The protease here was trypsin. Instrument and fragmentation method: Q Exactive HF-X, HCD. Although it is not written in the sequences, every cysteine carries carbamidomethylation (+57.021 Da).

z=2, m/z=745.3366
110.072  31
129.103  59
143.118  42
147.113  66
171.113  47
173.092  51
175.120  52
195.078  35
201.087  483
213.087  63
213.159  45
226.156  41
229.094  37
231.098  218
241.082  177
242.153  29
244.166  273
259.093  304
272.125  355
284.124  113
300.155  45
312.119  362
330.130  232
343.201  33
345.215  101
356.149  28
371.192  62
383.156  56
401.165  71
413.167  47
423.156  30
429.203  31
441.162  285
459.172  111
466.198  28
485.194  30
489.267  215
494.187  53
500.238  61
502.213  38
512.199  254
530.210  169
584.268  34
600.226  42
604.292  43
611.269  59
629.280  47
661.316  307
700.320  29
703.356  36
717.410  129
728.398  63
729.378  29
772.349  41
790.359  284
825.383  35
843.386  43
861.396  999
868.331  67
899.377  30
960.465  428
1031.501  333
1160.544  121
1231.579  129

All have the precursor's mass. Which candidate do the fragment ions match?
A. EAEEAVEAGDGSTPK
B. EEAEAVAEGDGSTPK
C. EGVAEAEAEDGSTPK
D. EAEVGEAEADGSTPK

The answer is EEAEAVAEGDGSTPK, option B.

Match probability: 99%
Labelled peaks: 861.396 y9+, 201.087 EA internal, 960.465 y10+, 312.119 b3-H2O+, 272.125 AEA internal, 1031.501 y11+, 661.316 y7+, 259.093 b2+, 441.162 b4-H2O+, 790.359 y8+, 244.166 y2+, 512.199 b5-H2O+, 330.130 b3+, 231.098 a2+, 489.267 y5+, 241.082 b2-H2O+, 530.210 b5+, 1231.579 y13+, 1160.544 y12+, 459.172 b4+, 345.215 y3+, 401.165 EAEA internal, 147.113 y1+, 371.192 AEAV internal, 129.103 y1-H2O+, 611.269 b6-H2O+, 173.092 EA-CO internal, 629.280 b6+, 171.113 AV internal, 300.155 EAV internal, 604.292 y6+, 843.386 y9-H2O+, 143.118 AV-CO internal, 772.349 y8-H2O+, 226.156 y2-H2O+, 502.213 a5+, 700.320 b7+